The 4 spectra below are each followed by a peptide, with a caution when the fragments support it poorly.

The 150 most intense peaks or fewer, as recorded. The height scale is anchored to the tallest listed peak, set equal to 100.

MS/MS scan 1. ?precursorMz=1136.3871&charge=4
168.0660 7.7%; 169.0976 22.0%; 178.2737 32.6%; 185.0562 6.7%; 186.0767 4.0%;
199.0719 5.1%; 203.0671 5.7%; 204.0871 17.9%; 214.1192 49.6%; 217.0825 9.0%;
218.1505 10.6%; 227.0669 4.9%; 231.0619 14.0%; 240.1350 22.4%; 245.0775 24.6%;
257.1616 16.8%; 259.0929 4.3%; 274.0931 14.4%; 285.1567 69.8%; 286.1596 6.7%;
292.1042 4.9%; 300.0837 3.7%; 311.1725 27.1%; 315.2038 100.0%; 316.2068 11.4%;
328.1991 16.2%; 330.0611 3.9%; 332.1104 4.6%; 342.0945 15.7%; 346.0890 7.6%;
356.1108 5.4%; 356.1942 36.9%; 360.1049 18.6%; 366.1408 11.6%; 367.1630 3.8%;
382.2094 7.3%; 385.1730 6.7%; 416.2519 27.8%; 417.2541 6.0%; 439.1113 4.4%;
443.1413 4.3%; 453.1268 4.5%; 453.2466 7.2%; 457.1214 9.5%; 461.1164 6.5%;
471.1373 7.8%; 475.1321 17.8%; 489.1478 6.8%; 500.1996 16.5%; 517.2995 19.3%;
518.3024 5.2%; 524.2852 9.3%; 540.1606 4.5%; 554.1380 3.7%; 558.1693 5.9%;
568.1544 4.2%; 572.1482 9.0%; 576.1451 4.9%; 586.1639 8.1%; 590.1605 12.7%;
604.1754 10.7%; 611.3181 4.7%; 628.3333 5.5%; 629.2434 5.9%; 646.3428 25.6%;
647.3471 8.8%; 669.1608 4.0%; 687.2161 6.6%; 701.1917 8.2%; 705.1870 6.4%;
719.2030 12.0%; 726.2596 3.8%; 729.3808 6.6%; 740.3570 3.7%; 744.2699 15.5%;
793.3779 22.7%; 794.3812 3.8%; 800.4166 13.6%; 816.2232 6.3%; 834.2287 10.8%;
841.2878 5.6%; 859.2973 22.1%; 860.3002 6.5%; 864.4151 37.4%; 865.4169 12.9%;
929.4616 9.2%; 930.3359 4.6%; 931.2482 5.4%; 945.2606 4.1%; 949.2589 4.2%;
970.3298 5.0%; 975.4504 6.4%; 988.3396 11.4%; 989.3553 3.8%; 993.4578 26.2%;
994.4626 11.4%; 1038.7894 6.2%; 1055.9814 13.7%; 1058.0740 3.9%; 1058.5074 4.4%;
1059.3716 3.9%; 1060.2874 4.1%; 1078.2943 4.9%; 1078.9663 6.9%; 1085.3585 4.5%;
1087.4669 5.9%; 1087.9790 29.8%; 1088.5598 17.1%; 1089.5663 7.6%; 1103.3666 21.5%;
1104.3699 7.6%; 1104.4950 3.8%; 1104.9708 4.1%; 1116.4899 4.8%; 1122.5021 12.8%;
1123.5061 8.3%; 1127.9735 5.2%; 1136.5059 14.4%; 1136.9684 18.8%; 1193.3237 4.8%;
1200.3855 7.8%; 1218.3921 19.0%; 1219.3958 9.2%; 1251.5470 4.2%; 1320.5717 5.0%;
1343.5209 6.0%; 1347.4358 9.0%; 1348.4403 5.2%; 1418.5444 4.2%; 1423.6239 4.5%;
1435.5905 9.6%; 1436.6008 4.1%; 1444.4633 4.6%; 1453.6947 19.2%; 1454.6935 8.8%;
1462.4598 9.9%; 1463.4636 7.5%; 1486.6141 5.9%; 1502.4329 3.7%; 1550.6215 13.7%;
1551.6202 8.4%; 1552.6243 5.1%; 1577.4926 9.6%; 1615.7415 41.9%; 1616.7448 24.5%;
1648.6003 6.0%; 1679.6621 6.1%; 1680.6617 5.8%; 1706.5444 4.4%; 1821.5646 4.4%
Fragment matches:
218.1505	y2
315.2038	y3
416.2519	y4
517.2995	y5
646.3428	y6
793.3779	y7
864.4151	y8
993.4578	y9
1122.5021	y10
1251.5470	y11
1418.5444	y12
1648.6003	y14
214.1192	b3
285.1567	b4
356.1942	b5
453.2466	b6
524.2852	b7
611.3181	b8
740.3570	b9
1343.5209	b14
628.3333	y6-H2O
729.3808	y7-CH4SO
800.4166	y8-CH4SO
929.4616	y9-CH4SO
975.4504	y9-H2O
1058.5074	y10-CH4SO
1104.4950	y10-H2O
1320.5717	y12-H3PO4
1435.5905	y13-H3PO4
1550.6215	y14-H3PO4
1679.6621	y15-H3PO4
257.1616	a4
328.1991	a5
240.1350	internal AAP
311.1725	internal AAAP
332.1104	internal SED
342.0945	internal DED-H2O
346.0890	internal DDD
360.1049	internal DED
385.1730	internal PASE
461.1164	internal DDDD
475.1321	internal DEDD
489.1478	internal EDED
500.1996	internal PASED
629.2434	internal PASEDE
286.1596	b4+i
316.2068	y3+i
417.2541	y4+i
518.3024	y5+i
647.3471	y6+i
794.3812	y7+i
865.4169	y8+i
994.4626	y9+i
1123.5061	y10+i
1436.6008	y13-H3PO4+i
1551.6202	y14-H3PO4+i
1552.6243	y14-H3PO4+2i
1680.6617	y15-H3PO4+i
Match: AAAAAPASEDEDDEDDEDDEDDDDDEEDDS(ph)EEEAM(ox)ETTPAK (prob. 99%)
Precursor mass error: +1.0 ppm | Intensity explained: 50% | Backbone bonds with an ion: 20 of 40 | Observed mass: 4541.519 Da | Order not shown by the fragments: D10-E14, D15-E27, A40-K41

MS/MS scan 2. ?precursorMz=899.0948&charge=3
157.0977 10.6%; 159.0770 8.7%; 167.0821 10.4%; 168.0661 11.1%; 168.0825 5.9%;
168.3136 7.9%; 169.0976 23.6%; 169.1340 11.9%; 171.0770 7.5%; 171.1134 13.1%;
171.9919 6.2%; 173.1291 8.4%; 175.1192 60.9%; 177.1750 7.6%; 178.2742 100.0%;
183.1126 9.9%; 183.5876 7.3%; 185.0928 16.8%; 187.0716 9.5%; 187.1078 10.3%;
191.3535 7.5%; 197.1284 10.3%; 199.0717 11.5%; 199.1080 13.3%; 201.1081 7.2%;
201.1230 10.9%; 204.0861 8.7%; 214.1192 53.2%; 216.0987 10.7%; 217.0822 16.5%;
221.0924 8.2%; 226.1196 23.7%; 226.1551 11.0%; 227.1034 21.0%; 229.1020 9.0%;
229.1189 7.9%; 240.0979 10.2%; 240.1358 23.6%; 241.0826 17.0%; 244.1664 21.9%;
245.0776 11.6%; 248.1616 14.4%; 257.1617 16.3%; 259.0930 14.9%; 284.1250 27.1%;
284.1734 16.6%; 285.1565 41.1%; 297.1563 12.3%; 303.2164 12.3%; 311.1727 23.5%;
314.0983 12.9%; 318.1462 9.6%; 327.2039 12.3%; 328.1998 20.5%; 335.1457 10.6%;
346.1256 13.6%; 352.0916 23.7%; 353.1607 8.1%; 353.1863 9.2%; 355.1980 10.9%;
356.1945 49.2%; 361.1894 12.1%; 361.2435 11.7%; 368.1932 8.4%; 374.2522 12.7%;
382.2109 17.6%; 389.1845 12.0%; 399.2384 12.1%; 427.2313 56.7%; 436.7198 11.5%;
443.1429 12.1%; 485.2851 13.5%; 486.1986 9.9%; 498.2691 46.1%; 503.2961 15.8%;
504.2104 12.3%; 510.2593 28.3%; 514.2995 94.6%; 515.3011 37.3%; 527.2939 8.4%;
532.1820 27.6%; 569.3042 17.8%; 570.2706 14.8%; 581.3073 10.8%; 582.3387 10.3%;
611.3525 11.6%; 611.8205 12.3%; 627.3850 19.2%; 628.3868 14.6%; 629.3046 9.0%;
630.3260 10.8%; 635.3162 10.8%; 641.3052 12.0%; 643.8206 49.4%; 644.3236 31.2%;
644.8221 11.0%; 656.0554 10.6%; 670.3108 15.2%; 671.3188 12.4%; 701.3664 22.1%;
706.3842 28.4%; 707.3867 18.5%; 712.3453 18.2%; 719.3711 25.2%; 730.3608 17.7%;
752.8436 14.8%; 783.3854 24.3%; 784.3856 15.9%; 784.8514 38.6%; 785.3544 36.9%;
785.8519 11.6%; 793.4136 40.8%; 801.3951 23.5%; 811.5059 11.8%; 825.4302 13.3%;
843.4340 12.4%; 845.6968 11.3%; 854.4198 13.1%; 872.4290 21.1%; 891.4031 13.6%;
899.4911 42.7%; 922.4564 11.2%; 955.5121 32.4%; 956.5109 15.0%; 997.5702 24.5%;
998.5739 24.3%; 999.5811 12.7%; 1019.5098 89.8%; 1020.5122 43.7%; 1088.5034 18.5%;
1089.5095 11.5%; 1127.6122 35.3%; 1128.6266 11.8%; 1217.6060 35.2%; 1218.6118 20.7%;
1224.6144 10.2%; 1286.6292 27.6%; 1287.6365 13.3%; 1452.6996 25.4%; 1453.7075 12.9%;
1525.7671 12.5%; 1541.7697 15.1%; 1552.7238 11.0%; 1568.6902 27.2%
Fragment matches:
248.1616	y2
361.2435	y3
706.3842	y6
793.4136	y7
922.4564	y8
1019.5098	y9
510.2593	y9^2
1217.6060	y11
1568.6902	y14
784.8514	y14^2
214.1192	b3
285.1565	b4
356.1945	b5
427.2313	b6
498.2691	b7
569.3042	b8
801.3951	b10
872.4290	b11
955.5121	y9-CH4SO
1286.6292	y12-H3PO4
643.8206	y12-H3PO4^2
752.8436	y14-CH4SO^2
1541.7697	y15-H3PO4
783.3854	b10-H2O
854.4198	b11-H2O
257.1617	a4
328.1998	a5
399.2384	a6
240.1358	internal AAP
327.2039	internal ALAA
352.0916	internal PSS(ph)
644.3236	y12-H3PO4^2+i
644.8221	y12-H3PO4^2+2i
707.3867	y6+i
784.3856	b10-H2O+i
785.3544	y14^2+i
785.8519	y14^2+2i
956.5109	y9-CH4SO+i
1020.5122	y9+i
1218.6118	y11+i
1287.6365	y12-H3PO4+i
Match: AAAAAAAATMALAAPSS(ph)PTPESPTM(ox)LTK (prob. 95%)
Precursor mass error: -0.7 ppm | Intensity explained: 41% | Backbone bonds with an ion: 16 of 27 | Observed mass: 2694.263 Da | Order not shown by the fragments: T9-M10, L12-A14, P15-S17, P18-T19, P23-M25, T27-K28

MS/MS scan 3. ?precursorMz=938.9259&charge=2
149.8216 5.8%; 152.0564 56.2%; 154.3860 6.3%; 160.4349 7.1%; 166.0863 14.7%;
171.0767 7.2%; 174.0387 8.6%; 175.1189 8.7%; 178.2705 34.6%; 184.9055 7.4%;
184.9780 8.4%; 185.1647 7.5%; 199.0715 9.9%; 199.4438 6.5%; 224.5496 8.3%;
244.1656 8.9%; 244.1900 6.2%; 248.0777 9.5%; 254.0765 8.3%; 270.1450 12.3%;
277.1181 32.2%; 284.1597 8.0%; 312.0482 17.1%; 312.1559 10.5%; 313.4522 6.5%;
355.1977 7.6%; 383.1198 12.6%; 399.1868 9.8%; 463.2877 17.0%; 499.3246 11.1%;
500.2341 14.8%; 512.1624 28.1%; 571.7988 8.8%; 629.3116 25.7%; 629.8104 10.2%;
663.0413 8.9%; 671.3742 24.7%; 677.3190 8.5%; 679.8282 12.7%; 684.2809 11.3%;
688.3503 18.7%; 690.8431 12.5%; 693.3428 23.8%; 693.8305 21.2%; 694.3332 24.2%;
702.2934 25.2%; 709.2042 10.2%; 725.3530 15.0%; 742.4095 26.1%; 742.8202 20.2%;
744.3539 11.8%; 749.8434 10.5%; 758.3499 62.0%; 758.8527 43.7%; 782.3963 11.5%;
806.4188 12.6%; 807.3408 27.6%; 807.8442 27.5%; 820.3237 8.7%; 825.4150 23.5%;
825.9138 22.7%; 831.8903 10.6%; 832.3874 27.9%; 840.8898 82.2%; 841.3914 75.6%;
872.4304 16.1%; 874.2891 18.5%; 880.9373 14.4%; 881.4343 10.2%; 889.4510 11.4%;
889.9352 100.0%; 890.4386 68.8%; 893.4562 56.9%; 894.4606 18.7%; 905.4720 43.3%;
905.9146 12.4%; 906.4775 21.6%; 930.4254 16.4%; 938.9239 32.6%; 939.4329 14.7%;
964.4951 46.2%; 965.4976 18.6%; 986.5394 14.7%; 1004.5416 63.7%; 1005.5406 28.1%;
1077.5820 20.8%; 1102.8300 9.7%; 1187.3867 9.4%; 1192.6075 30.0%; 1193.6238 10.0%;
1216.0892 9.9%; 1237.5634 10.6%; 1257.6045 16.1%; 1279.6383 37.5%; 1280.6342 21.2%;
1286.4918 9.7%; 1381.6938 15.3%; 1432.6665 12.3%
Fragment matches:
463.2877	y4
693.3428	y6
806.4188	y7
893.4562	y8
964.4951	y9
1077.5820	y10
1192.6075	y11
1279.6383	y12
690.8431	y13^2
725.3530	y14-H3PO4^2
825.4150	y16-H3PO4^2
199.0715	b2-H2O
312.1559	b3-H2O
399.1868	b4-H3PO4
500.2341	b5-H3PO4
702.2934	b7-H3PO4
889.9352	parent-H3PO4^2
938.9239	parent^2
825.9138	y16-H3PO4^2+i
890.4386	parent-H3PO4^2+i
894.4606	y8+i
939.4329	parent^2+i
965.4976	y9+i
1193.6238	y11+i
1280.6342	y12+i
Match: (ac)-SSLS(ph)TSDLASLDDTSKK (prob. 75%) or (ac)-SS(ph)LSTSDLASLDDTSKK (prob. 10%) or (ac)-S(ph)SLSTSDLASLDDTSKK (prob. 5%)
These differ only in where the modification sits.
Observed mass: 1875.837 Da

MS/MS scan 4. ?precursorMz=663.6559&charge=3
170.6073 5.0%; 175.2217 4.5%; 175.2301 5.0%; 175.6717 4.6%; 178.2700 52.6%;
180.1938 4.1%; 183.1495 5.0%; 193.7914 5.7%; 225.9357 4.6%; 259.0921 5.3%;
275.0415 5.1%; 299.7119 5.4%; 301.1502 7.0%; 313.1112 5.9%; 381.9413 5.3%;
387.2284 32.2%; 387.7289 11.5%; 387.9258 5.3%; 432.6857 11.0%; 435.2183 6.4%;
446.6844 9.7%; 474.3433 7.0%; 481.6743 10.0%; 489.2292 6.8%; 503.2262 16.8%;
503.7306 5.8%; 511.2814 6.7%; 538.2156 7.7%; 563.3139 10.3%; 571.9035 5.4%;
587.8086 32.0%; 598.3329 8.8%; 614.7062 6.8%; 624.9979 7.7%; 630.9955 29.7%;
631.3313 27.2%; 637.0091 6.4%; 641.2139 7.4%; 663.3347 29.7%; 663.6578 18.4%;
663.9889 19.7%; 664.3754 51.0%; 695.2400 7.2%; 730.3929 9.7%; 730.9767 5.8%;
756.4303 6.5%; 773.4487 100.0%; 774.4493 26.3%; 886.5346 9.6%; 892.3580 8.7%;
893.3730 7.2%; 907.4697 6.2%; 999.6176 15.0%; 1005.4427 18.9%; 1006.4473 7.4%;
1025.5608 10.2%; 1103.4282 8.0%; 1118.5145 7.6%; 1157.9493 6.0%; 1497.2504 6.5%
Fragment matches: no assignments
Match: none found
Observed mass: 1987.946 Da

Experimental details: Organisms in this study: Saccharomyces cerevisiae and Homo sapiens. Note that the instrument was Orbitrap Fusion Lumos.